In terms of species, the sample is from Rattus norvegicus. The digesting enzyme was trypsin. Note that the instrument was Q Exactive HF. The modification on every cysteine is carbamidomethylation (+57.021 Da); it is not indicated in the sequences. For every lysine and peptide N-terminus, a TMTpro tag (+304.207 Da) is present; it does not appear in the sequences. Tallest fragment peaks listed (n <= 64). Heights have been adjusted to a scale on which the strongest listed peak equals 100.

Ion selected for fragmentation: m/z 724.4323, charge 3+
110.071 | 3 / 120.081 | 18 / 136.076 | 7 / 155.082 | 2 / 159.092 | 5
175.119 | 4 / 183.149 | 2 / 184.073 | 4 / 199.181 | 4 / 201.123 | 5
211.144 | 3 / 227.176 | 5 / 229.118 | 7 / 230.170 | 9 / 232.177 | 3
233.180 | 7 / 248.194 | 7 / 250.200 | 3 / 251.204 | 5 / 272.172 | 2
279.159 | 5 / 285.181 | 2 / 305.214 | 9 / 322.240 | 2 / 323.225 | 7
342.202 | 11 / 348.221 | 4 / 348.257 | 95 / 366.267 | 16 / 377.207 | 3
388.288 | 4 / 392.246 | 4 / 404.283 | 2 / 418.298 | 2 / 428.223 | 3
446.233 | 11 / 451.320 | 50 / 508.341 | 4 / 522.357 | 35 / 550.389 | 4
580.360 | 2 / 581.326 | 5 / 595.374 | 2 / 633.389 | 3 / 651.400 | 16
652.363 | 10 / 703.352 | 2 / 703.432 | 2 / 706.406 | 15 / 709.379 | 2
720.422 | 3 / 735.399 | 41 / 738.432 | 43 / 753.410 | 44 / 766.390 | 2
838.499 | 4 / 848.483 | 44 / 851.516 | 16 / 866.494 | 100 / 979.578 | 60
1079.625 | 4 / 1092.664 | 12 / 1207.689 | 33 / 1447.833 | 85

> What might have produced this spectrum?
EFATLIIDILSEAK (secure, 99%)

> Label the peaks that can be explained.
b5 (866.49); b6 (979.58); y1 (451.32); b4 (753.41); b5-H2O (848.48); y4 (738.43); b4-H2O (735.40); y2 (522.36); b8 (1207.69); imm(F) (120.08); y3 (651.40); y5 (851.52); b7 (1092.66); internal-IID (342.20); b3 (652.36); cleaved tag (305.21); internal-ID (229.12); internal-LS (201.12); internal-LI (227.18); b2 (581.33); internal-LI-CO (199.18); a5 (838.50); y7 (1079.63); y3-H2O (633.39); y4-H2O (720.42)